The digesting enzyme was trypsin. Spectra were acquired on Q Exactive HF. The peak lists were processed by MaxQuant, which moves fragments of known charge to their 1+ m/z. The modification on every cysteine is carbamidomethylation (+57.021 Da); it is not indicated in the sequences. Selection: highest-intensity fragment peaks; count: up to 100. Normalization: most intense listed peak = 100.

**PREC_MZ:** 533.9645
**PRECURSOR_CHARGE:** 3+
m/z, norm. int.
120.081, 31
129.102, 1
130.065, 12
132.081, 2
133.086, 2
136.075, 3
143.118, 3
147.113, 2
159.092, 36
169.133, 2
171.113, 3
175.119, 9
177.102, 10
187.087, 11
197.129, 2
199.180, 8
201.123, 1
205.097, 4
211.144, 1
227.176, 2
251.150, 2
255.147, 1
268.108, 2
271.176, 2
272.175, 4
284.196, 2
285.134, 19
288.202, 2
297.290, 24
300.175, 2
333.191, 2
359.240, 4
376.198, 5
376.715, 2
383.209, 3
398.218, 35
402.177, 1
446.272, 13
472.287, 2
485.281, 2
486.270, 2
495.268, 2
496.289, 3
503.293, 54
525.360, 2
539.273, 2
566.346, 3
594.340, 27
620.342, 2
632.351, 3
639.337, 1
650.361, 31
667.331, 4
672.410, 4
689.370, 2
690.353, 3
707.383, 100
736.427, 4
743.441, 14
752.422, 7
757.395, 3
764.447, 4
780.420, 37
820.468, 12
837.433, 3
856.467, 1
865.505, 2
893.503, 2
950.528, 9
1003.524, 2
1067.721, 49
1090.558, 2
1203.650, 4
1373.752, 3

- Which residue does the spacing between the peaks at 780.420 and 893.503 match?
  The gap amounts to 113.083; the matching residue is leucine or isoleucine (L/I) at residue mass 113.084.

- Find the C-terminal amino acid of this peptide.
  Arginine, written R.

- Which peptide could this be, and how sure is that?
  - FHLPVWLGFGSAIR: firm

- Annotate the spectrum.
  175.119 (y1), 288.202 (y2), 359.240 (y3), 446.272 (y4), 503.293 (y5), 650.361 (y6), 707.383 (y7), 820.468 (y8), 285.134 (b2), 398.218 (b3), 495.268 (b4), 594.340 (b5), 780.420 (b6), 893.503 (b7), 950.528 (b8), 271.176 (y2-NH3), 485.281 (y5-H2O), 486.270 (y5-NH3), 632.351 (y6-H2O), 689.370 (y7-H2O), 690.353 (y7-NH3), 566.346 (a5), 752.422 (a6), 865.505 (a7), 143.118 (int LG-CO), 169.133 (int PV-CO), 171.113 (int LG), 177.102 (int GF-CO), 197.129 (int PV), 205.097 (int GF), 211.144 (int LP), 251.150 (int HL), 383.209 (int PVW), 496.289 (int LPVW), 120.081 (imm. F), 159.092 (imm. W)

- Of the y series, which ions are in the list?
  y1, y2, y3, y4, y5, y6, y7 and y8.

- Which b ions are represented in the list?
  b2, b3, b4, b5, b6, b7 and b8.

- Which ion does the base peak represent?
  The identity of the m/z 707.383 peak is y7: the last 7 residues (GFGSAIR), charge 1+.